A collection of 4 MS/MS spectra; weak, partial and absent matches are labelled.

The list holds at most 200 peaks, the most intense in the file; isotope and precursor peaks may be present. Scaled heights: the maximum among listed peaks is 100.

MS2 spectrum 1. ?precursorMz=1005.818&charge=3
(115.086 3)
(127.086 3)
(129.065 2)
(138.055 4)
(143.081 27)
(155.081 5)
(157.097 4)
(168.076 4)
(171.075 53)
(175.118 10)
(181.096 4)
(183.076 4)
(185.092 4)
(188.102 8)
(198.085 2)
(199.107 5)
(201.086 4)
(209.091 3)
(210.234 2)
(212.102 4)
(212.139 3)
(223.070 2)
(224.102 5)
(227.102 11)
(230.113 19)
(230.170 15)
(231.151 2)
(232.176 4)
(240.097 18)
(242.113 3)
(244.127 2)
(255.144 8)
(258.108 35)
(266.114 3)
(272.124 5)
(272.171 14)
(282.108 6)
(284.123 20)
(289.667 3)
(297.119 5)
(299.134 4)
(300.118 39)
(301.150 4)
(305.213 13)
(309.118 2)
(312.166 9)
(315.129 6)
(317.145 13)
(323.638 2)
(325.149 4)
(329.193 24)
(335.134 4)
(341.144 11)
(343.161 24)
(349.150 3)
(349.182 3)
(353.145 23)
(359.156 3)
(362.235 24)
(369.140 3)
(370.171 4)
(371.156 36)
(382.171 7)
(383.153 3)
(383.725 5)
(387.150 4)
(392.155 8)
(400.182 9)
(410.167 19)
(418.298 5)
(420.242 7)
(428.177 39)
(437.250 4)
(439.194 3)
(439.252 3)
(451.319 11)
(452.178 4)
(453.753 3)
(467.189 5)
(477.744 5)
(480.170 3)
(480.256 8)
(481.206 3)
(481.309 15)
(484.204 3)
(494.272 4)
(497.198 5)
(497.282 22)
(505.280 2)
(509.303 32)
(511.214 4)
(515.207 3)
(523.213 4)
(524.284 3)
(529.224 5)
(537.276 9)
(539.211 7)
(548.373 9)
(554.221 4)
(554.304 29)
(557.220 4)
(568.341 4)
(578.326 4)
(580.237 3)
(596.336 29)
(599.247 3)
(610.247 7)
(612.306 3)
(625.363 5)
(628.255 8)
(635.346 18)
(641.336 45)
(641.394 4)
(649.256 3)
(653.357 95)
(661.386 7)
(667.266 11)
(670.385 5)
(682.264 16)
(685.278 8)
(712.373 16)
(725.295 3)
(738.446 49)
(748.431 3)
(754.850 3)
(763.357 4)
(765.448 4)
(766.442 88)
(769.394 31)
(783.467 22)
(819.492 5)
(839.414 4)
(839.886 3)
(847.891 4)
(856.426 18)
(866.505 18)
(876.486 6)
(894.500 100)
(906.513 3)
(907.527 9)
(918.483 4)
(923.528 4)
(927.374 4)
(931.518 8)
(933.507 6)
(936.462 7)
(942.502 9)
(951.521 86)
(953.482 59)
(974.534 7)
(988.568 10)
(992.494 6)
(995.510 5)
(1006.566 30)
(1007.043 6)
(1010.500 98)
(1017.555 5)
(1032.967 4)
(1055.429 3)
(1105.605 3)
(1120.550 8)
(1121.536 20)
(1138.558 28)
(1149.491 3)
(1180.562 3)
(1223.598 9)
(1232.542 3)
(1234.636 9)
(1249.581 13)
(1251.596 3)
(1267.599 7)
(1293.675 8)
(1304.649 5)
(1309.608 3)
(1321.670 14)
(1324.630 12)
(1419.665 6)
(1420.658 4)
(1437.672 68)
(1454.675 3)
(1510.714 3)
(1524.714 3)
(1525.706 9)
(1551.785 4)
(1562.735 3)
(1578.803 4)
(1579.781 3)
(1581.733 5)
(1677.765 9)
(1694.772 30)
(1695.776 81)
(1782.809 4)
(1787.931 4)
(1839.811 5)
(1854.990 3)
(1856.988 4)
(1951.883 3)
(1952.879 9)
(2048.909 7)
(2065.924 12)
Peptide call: [TMTpro]-GFSGLQGP[Oxidation]P[Oxidation]GSP[Oxidation]GSP[Oxidation]GEQGPSGASGPAGPR, probability 0.75
Matched peaks: 175.12 = y1, 272.17 = y2, 329.19 = y3, 497.28 = y5, 554.30 = y6, 641.34 = y7, 712.37 = y8, 769.39 = y9, 856.43 = y10, 953.48 = y11, 1010.50 = y12, 1138.56 = y13, 1267.60 = y14, 1324.63 = y15, 1437.67 = y16, 1524.71 = y17, 1581.73 = y18, 1694.77 = y19, 847.89 = y19²⁺, 1951.88 = y22, 1032.97 = y23²⁺, 362.24 = b1, 509.30 = b2, 596.34 = b3, 653.36 = b4, 766.44 = b5, 894.50 = b6, 951.52 = b7, 1234.64 = b10, 1321.67 = b11, 255.14 = y2-NH3, 312.17 = y3-NH3, 480.26 = y5-NH3, 537.28 = y6-NH3, 992.49 = y12-H2O, 1120.55 = y13-H2O, 1121.54 = y13-NH3, 1249.58 = y14-H2O, 1419.67 = y16-H2O, 578.33 = b3-H2O, 635.35 = b4-H2O, 748.43 = b5-H2O, 876.49 = b6-H2O, 933.51 = b7-H2O, 1304.65 = b11-NH3, 481.31 = a2, 568.34 = a3, 625.36 = a4, 738.45 = a5, 866.51 = a6, 923.53 = a7, 1293.68 = a11, 127.09 = int GP-CO, 129.07 = int GA, 143.08 = int GP[Oxidation]-CO, 155.08 = int GP, 157.10 = int PS-CO, 171.08 = int GP[Oxidation], 183.08 = int SP[Oxidation]-H2O, 185.09 = int PS, 199.11 = int P[Oxidation]P[Oxidation]-CO, 201.09 = int SP[Oxidation], 224.10 = int GPS-H2O, 227.10 = int P[Oxidation]P[Oxidation], 230.11 = int EQ-CO, 240.10 = int EQ-H2O, 242.11 = int GPS, 258.11 = int EQ, 282.11 = int P[Oxidation]GE-H2O, 284.12 = int GP[Oxidation]P[Oxidation], 297.12 = int GEQ-H2O, 299.13 = int QGP[Oxidation], 300.12 = int P[Oxidation]GE, 315.13 = int GEQ, 341.14 = int GP[Oxidation]P[Oxidation]G, 370.17 = int QGPS, 371.16 = int P[Oxidation]P[Oxidation]GS, 387.15 = int SP[Oxidation]GE, 400.18 = int PSGAS, 428.18 = int P[Oxidation]GEQ, 484.20 = int P[Oxidation]P[Oxidation]GSP[Oxidation], 515.21 = int P[Oxidation]GSP[Oxidation]GS, 557.22 = int P[Oxidation]GSP[Oxidation]GE, 305.21 = tag ion, 1420.66 = y16-H2O M+1

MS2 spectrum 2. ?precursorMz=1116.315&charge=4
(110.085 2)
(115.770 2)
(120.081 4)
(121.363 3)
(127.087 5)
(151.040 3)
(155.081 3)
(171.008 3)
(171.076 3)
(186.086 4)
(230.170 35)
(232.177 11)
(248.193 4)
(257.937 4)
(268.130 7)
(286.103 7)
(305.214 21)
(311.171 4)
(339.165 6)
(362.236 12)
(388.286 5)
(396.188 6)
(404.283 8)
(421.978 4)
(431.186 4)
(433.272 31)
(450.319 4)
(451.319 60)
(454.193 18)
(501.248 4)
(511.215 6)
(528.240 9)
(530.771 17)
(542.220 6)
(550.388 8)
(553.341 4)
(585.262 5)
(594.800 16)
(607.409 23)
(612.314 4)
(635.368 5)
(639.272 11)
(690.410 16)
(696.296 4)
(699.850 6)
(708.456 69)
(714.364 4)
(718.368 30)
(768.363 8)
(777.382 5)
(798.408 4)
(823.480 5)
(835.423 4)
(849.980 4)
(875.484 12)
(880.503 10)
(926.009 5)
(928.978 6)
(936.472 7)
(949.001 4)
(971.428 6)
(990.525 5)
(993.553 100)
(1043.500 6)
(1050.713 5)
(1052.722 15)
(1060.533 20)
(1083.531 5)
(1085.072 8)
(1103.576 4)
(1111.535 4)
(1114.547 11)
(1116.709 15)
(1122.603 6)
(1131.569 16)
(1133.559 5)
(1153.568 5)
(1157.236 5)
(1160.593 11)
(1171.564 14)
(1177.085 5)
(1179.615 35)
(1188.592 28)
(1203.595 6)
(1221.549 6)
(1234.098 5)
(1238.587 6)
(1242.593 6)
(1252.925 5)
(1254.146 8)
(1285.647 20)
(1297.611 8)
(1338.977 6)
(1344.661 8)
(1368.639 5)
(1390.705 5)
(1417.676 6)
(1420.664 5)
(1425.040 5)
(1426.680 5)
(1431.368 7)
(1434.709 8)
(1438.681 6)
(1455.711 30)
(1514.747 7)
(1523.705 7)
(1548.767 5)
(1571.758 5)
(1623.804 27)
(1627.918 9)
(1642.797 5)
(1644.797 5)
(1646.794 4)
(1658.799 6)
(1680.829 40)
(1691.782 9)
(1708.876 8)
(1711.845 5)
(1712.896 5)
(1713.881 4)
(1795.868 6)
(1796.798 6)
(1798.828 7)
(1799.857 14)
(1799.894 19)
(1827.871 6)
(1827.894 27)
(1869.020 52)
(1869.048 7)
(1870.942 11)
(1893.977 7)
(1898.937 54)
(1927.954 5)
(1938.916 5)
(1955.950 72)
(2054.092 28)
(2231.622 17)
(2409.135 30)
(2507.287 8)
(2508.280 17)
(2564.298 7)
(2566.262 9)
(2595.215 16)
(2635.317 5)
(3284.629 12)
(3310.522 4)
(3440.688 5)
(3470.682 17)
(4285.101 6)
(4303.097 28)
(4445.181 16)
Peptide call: [TMTpro]-GAP[Oxidation]GDRGEAGPP[Oxidation]GPAGFAGP[Oxidation]P[Oxidation]GADGQP[Oxidation]GAK[TMTpro]GEP[Oxidation]GDTGVK[TMTpro], probability 0.70
Matched peaks: 451.32 = y1, 550.39 = y2, 607.41 = y3, 708.46 = y4, 823.48 = y5, 880.50 = y6, 993.55 = y7, 1122.60 = y8, 1179.62 = y9, 2507.29 = y20, 1254.15 = y20²⁺, 2564.30 = y21, 362.24 = b1, 433.27 = b2, 718.37 = b5, 1060.53 = b8, 530.77 = b8²⁺, 1131.57 = b9, 1188.59 = b10, 594.80 = b10²⁺, 1285.65 = b11, 699.85 = b12²⁺, 1455.71 = b13, 1623.80 = b15, 1680.83 = b16, 1827.89 = b17, 1898.94 = b18, 1955.95 = b19, 1157.24 = b32³⁺, 1103.58 = y17-H2O²⁺, 1043.50 = b8-NH3, 1114.55 = b9-NH3, 1171.56 = b10-NH3, 1438.68 = b13-NH3, 1938.92 = b19-NH3, 1160.59 = a10, 1799.89 = a17, 1870.94 = a18, 1927.95 = a19, 2231.62 = precursor²⁺, 127.09 = int GP-CO, 155.08 = int GP, 171.08 = int P[Oxidation]G, 186.09 = int GQ, 268.13 = int GPP[Oxidation], 286.10 = int P[Oxidation]GD, 339.17 = int AGPP[Oxidation], 396.19 = int P[Oxidation]GPAG, 501.25 = int PAGFAG, 542.22 = int P[Oxidation]GADGQ, 690.41 = int AK[TMTpro]GE, 120.08 = imm(F), 305.21 = tag ion, 2508.28 = y20 M+1

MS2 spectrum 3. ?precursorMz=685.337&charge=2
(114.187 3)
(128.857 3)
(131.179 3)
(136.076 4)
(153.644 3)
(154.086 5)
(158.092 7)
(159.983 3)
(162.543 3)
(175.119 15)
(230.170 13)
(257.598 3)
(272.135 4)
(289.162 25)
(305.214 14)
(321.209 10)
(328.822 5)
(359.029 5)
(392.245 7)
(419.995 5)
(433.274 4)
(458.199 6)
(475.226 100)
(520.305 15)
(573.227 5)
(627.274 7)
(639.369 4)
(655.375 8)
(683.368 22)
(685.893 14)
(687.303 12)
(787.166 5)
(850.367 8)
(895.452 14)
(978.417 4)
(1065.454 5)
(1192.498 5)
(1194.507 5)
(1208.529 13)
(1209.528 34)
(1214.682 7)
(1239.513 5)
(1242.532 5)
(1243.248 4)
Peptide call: [TMTpro]-SQYPDGEGGR, probability 0.99
Matched peaks: 175.12 = y1, 289.16 = y3, 475.23 = y5, 687.30 = y7, 850.37 = y8, 978.42 = y9, 392.25 = b1, 520.31 = b2, 683.37 = b3, 895.45 = b5, 158.09 = y1-NH3, 272.14 = y3-NH3, 458.20 = y5-NH3, 573.23 = y6-NH3, 655.38 = a3, 136.08 = imm(Y), 305.21 = tag ion

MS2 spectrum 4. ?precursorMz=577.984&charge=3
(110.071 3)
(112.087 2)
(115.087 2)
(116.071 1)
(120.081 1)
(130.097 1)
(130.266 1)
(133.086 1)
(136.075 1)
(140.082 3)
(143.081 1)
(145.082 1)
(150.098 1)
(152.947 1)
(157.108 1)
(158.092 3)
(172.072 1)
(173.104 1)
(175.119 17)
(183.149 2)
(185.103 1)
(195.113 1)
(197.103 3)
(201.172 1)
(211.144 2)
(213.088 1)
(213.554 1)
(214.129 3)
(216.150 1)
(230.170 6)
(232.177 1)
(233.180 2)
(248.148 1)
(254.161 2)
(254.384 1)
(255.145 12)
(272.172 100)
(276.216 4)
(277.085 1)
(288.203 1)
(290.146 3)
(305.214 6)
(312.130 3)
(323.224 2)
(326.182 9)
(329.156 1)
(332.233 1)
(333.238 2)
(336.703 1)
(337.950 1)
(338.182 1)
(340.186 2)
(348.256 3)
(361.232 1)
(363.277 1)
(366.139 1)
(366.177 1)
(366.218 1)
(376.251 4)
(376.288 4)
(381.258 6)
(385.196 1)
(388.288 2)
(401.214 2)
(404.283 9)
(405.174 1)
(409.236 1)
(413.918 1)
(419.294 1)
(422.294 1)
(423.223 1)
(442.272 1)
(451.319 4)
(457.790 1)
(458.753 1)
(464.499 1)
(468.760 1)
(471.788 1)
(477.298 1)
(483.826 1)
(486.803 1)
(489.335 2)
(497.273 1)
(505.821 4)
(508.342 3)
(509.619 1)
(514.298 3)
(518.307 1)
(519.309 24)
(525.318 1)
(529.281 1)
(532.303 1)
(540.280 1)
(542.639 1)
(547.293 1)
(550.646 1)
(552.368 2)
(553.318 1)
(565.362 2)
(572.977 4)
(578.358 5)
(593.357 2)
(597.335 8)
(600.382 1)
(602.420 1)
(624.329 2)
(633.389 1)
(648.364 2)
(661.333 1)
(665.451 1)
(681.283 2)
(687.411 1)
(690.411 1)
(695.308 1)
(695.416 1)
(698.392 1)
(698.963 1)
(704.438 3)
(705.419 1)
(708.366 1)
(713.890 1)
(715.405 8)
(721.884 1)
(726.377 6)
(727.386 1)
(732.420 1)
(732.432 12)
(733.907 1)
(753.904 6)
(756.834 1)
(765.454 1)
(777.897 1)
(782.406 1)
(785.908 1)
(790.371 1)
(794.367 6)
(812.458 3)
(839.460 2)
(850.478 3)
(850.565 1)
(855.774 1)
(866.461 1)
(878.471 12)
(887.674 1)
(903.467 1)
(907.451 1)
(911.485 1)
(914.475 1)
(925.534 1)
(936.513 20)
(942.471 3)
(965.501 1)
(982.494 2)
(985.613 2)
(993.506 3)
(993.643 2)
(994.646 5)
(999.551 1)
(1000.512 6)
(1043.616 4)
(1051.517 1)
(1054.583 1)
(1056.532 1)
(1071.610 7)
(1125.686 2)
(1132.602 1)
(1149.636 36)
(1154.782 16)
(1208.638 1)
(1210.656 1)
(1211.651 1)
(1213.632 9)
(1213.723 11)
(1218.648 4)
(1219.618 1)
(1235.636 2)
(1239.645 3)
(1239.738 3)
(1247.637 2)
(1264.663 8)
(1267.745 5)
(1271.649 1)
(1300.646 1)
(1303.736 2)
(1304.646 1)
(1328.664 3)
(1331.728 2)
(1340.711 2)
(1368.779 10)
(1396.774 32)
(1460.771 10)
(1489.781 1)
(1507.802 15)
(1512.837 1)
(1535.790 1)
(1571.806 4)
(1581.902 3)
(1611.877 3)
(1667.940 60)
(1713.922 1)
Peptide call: [TMTpro]-VN[Deamidated]GRPLEM[Oxidation]IEPR, probability 0.99
Matched peaks: 175.12 = y1, 272.17 = y2, 401.21 = y3, 514.30 = y4, 661.33 = y5, 790.37 = y6, 903.47 = y7, 1000.51 = y8, 1213.63 = y10, 1328.66 = y11, 404.28 = b1, 519.31 = b2, 732.43 = b4, 471.79 = b6²⁺, 1071.61 = b7, 1218.65 = b8, 1331.73 = b9, 1460.77 = b10, 157.11 = y1-H2O, 158.09 = y1-NH3, 254.16 = y2-H2O, 255.15 = y2-NH3, 497.27 = y4-NH3, 597.34 = y5-CH4SO, 726.38 = y6-CH4SO, 839.46 = y7-CH4SO, 936.51 = y8-CH4SO, 982.49 = y8-H2O, 1149.64 = y10-CH4SO, 1264.66 = y11-CH4SO, 715.41 = b4-NH3, 812.46 = b5-NH3, 925.53 = b6-NH3, 1054.58 = b7-NH3, 1396.77 = b10-CH4SO, 721.88 = b10-H2O²⁺, 376.29 = a1, 704.44 = a4, 1043.62 = a7, 1303.74 = a9, 329.16 = int N[Deamidated]GR, 340.19 = int PLE, 112.09 = imm(R-NH3), 305.21 = tag ion, 727.39 = y6-CH4SO M+1

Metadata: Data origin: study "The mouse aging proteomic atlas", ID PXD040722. Material from Mus musculus was analysed. Digestion protease: trypsin. Spectrometer: Orbitrap Fusion Lumos.